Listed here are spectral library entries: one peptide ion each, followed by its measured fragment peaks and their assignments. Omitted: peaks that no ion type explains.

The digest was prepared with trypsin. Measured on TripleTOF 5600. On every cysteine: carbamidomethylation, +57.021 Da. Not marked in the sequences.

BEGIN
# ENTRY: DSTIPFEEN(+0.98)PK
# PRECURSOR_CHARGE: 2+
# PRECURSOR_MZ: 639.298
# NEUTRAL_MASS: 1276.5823
#mz, RelativeIntensity, Annotation
120.082, 27, imm(F)
129.101, 54, y1-H2O
185.056, 54, b2-H2O
203.063, 27, b2
244.163, 122, y2
245.127, 108, int PF
286.103, 236, b3-H2O
304.119, 95, b3
399.190, 176, b4-H2O
417.198, 135, b4
431.200, 41, y7²⁺
618.240, 258, int PFEEN(+0.98)
764.337, 27, y6
843.379, 54, y7-H2O
861.393, 1000, y7
1075.550, 27, y9
END
Probability correct: 90%

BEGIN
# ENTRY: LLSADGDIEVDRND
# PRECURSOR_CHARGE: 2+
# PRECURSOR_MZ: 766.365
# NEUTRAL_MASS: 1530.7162
#mz, RelativeIntensity, Annotation
199.181, 181, a2
227.178, 241, b2
296.201, 120, b3-H2O
387.191, 45, int LSAD
404.195, 166, y3
500.272, 76, b5
519.218, 271, y4
618.284, 201, y5
701.322, 60, y13-NH3²⁺
747.330, 423, y6
860.406, 286, y7
975.439, 226, y8
1015.429, 30, y9-NH3
1032.461, 449, y9
1147.478, 256, y10
1218.523, 212, y11
1287.537, 45, y12-H2O
1288.517, 135, y12-NH3
1305.554, 1000, y12
1418.642, 45, y13
END
Probability correct: 99%

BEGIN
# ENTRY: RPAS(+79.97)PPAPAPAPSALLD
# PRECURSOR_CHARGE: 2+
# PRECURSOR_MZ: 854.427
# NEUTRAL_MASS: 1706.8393
#mz, RelativeIntensity, Annotation
169.098, 16, int PA
238.117, 47, int APS-H2O
247.128, 17, y2
254.160, 95, b2
256.129, 46, int APS
266.151, 15, int PPA
307.188, 16, b3-H2O
360.208, 12, y3
369.215, 52, int PSAL
394.219, 140, b4-H3PO4
424.216, 18, int PAPSA
482.298, 46, int PSALL
492.194, 20, b4
597.328, 16, y6-H2O
615.335, 194, y6
625.829, 26, b14-H3PO4²⁺
659.360, 21, b7-H3PO4
674.830, 37, b14²⁺
739.332, 12, b7-H2O
757.343, 109, b7
783.424, 116, y8
827.457, 41, b9-H3PO4
897.434, 13, a9
907.423, 17, b9-H2O
925.422, 218, b9
951.511, 60, y10
995.543, 37, b11-H3PO4
1022.484, 11, b10
1065.525, 19, a11
1075.517, 13, b11-H2O
1093.518, 277, b11
1216.656, 47, y13
1330.634, 33, b14-H2O
1348.643, 23, b14
1363.751, 78, b15-H3PO4
1461.727, 92, b15
1476.829, 56, b16-H3PO4
1574.812, 91, b16
1707.846, 1000, parent
END
Probability correct: 99%

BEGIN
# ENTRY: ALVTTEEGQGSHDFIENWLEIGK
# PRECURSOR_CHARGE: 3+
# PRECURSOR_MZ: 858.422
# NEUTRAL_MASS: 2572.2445
#mz, RelativeIntensity, Annotation
129.102, 89, y1-H2O
157.134, 230, a2
185.130, 609, b2
204.132, 140, y2
284.199, 172, b3
317.216, 235, y3
385.247, 205, b4
428.252, 115, y4-H2O
446.266, 390, y4
468.282, 128, b5-H2O
486.296, 65, b5
543.256, 77, int IENW
559.343, 191, y5
597.334, 64, b6-H2O
615.338, 64, b6
744.366, 89, b7
750.886, 77, y12²⁺
801.414, 77, b8
822.903, 77, y14²⁺
929.446, 77, b9
988.515, 323, y8
1035.478, 103, y18-H2O²⁺
1044.479, 230, y18²⁺
1064.481, 77, b19²⁺
1086.500, 77, y19-NH3²⁺
1129.013, 90, b20²⁺
1136.530, 140, y20-H2O²⁺
1363.679, 91, y11
1472.673, 64, b14
1585.746, 77, b15
1829.883, 257, y16
1958.946, 255, y17
2189.017, 412, y19
2290.064, 1000, y20
2370.116, 200, b21
2389.142, 620, y21
END
Probability correct: 99%